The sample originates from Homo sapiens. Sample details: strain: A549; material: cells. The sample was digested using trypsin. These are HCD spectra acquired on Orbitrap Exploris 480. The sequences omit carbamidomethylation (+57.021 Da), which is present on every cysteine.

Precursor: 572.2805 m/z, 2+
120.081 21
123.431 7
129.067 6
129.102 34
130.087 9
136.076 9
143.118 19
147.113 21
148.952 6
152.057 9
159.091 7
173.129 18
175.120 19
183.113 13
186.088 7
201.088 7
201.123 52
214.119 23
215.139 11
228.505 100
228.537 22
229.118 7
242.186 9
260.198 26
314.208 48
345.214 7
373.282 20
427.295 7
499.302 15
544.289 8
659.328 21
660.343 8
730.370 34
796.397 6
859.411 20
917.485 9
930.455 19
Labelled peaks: 175.120 = y1 +R; 499.302 = y4 +PNI; 659.328 = y5 +C; 730.370 = y6 +A; 859.411 = y7 +E; 930.455 = y8 +A; 214.119 = b3 +GGV
ID: GGVAEACPNIR
Certainty: 99%
Molecular formula: C46H78N16O16S
Calculated monoisotopic mass: 1142.5502 Da
Matched intensity: 22%
Bonds covered: 6 of 10
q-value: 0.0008
From protein: Tubulin-specific chaperone E (TBCE, Q15813)
Location: 146-156